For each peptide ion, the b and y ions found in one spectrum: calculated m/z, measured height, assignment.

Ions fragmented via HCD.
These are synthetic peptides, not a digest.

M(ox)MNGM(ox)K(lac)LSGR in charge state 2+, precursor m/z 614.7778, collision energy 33
-----
175.1190 / 1606 [y1]
232.1404 / 3396 [y2]
279.0832 / 3508 [b2]
319.1725 / 10000 [y3]
390.2076 / 548 [y6++]
393.1261 / 1420 [b3]
432.2565 / 6528 [y4]
450.1476 / 499 [b4]
475.7398 / 830 [y8++]
541.2601 / 595 [y9++]
632.3726 / 4924 [y5]
779.4080 / 1128 [y6]
836.4294 / 5200 [y7]
950.4724 / 8643 [y8]
1081.5128 / 1311 [y9]
-----

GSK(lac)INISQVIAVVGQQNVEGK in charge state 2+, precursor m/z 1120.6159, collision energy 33
-----
147.1128 / 1528 [y1]
204.1343 / 1359 [y2]
333.1768 / 2323 [y3]
345.1768 / 7095 [b3]
432.2453 / 1147 [y4]
458.2609 / 1225 [b4]
546.2882 / 1807 [y5]
572.3038 / 1388 [b5]
674.3468 / 1838 [y6]
685.3879 / 1903 [b6]
802.4053 / 595 [y7]
859.4268 / 10000 [y8]
958.4952 / 5967 [y9]
999.5469 / 1512 [b9]
1057.5636 / 5576 [y10]
1128.6007 / 4995 [y11]
1241.6848 / 5078 [y12]
1340.7533 / 2856 [y13]
1468.8118 / 952 [y14]
1555.8439 / 3918 [y15]
1668.9279 / 949 [y16]
1782.9708 / 824 [y17]
-----

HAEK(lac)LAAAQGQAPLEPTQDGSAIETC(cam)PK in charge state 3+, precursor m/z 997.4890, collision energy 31
-----
147.1128 / 803 [y1]
209.1033 / 2383 [b2]
244.1656 / 3762 [y2]
269.6346 / 194 [b4++]
326.1767 / 721 [b5++]
338.1459 / 922 [b3]
361.6952 / 2081 [b6++]
397.2138 / 2800 [b7++]
432.7323 / 3457 [b8++]
496.7616 / 105 [b9++]
525.2723 / 2245 [b10++]
538.2620 / 2305 [b4]
589.3016 / 414 [b11++]
624.8202 / 7676 [b12++]
634.2865 / 221 [y5]
651.3461 / 3784 [b5]
673.3466 / 301 [b13++]
722.3832 / 4500 [b6]
793.4203 / 6748 [b7]
794.4099 / 3176 [b15++]
864.4574 / 6548 [b8]
962.4612 / 879 [y9]
992.5160 / 3381 [b9]
999.9755 / 132 [y19++]
1049.5375 / 1404 [b10]
1099.5233 / 65 [y21++]
1122.5482 / 172 [b22++]
1177.5961 / 4182 [b11]
1227.1025 / 57 [y24++]
1248.6332 / 10000 [b12]
1458.7699 / 396 [b14]
1587.8125 / 905 [b15]
-----

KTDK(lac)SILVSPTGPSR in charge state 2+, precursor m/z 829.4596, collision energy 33
-----
175.1190 / 3916 [y1]
230.1499 / 682 [b2]
614.3256 / 809 [y6]
701.3577 / 10000 [y7]
800.4261 / 1633 [y8]
913.5101 / 4023 [y9]
957.5615 / 1098 [b8]
1026.5942 / 1187 [y10]
1113.6262 / 3379 [y11]
1313.7423 / 858 [y12]
1428.7693 / 1481 [y13]
-----